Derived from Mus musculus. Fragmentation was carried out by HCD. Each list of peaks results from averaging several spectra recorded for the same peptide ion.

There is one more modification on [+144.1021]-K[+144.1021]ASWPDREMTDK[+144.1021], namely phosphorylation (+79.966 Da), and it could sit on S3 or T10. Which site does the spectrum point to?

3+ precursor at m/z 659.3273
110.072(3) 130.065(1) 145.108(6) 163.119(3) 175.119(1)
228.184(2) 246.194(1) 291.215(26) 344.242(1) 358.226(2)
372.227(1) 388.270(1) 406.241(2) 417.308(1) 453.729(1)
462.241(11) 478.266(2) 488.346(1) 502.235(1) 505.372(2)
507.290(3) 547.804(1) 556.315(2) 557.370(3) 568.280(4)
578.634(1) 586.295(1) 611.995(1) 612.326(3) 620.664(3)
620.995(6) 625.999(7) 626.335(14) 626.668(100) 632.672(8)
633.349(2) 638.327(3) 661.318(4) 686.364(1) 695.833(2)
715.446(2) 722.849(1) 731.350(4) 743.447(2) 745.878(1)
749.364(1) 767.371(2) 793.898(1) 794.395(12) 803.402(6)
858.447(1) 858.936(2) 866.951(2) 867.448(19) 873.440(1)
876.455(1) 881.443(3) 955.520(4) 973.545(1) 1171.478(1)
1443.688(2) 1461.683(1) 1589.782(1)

The site is S3, that is, [+144.1021]-K[+144.1021]AS[+79.9663]WPDREMTDK[+144.1021]. When tested against y6++ at 462.241, y8++ at 568.280 and y9++ at 661.318, the placement at S3 holds and the placement at T10 does not.

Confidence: very strong, 99%
Peak annotations: y1 at 291.215, y2 at 406.241, y3 at 507.290, y4 at 638.327, y5 at 767.371, y6++ at 462.241, y8++ at 568.280, y9++ at 661.318, b1 at 417.308, b2 at 488.346, y5-H2O at 749.364, y6-NH3++ at 453.729, y10-H3PO4++ at 695.833, y11-H3PO4 at 1461.683, y11-H3PO4++ at 731.350, b3-H3PO4 at 557.370, b4-H3PO4 at 743.447, b4-H3PO4++ at 372.227, b6-H3PO4 at 955.520, b6-H3PO4++ at 478.266, b7-H3PO4++ at 556.315, b9-H3PO4++ at 686.364, b11-H3PO4++ at 794.395, p-H3PO4+++ at 626.668, whole tag at 145.108